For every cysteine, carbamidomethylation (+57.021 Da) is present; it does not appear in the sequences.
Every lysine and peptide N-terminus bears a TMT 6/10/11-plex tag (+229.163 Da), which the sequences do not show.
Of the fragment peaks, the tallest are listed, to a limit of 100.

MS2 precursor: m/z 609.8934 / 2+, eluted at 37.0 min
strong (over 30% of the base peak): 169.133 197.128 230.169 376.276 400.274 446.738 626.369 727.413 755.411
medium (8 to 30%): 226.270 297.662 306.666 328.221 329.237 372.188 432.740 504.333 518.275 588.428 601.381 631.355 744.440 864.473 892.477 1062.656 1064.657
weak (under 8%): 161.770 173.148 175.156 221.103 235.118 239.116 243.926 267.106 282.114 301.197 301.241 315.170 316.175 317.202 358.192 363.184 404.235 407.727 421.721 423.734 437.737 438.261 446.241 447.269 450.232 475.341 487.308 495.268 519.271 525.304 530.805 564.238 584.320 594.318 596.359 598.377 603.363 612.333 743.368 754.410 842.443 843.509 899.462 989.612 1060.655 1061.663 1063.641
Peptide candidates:
- SSNILVK - probable, 95%
Modified residues: only the fixed ones
Precursor mass error: -2.2 ppm
Cleavages seen: 6 of 6
Protein: TGF-beta receptor type-2 (TGFBR2, P37173)
Fragment ions:
whole tag 230.169
y1 376.276
b5-NH3 727.413
precursor-NH3++ 601.381
b5 744.440
b3 518.275
b4 631.355
y3 588.428
y2 475.341
b6 843.509
a4 603.363
b2 404.235
b1 317.202

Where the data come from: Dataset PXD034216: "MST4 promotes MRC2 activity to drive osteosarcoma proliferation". The sample originates from Homo sapiens. Recorded for this sample: strain: SaOS-2; material: osteosarcoma cells; tmt mix: MST4 overexpression and empty vector control, three replicates each. For digestion, trypsin was used. Run on Orbitrap Fusion, fragmented with HCD.